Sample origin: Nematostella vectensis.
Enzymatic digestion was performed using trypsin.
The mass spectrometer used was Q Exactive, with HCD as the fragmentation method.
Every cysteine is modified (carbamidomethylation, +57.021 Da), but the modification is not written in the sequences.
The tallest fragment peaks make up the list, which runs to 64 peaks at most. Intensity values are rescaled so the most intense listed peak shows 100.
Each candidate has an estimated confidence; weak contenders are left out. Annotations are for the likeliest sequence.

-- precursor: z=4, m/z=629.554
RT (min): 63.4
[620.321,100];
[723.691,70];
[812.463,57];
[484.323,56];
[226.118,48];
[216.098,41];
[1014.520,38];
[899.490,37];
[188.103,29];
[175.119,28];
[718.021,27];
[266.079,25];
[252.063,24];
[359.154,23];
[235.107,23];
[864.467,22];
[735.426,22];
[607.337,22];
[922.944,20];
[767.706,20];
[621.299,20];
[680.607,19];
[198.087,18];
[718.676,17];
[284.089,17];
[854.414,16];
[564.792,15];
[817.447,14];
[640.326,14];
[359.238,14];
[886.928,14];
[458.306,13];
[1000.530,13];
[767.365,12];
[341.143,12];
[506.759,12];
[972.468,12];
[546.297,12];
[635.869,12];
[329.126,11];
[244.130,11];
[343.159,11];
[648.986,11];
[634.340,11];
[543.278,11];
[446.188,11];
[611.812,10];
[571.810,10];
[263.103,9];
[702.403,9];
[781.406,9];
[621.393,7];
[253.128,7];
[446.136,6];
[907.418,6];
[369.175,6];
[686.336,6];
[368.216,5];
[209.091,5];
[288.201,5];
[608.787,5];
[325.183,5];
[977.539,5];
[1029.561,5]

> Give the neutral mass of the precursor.
Neutral mass = 4 × (m/z − 1.00728) = 2514.187 Da.

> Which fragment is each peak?
175.119 -> y1, 288.201 -> y2, 484.323 -> y4, 621.393 -> y5, 735.426 -> y6, 368.216 -> y6^2, 864.467 -> y7, 977.539 -> y8, 546.297 -> y9^2, 611.812 -> y10^2, 640.326 -> y11^2, 854.414 -> y15^2, 922.944 -> y16^2, 972.468 -> y17^2, 723.691 -> y19^3, 767.365 -> y20^3, 216.098 -> b2, 198.087 -> b2-H2O, 329.126 -> b3-H2O, 188.103 -> a2, 767.706 -> y20^3 M+1

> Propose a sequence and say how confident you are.
NTMPQVHDQGQGMNLENHPVIR 99%

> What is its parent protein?
Cleavage stimulation factor 50 kDa subunit (NEMVEDRAFT_v1g174858, A7SVS3), residues 141 to 162.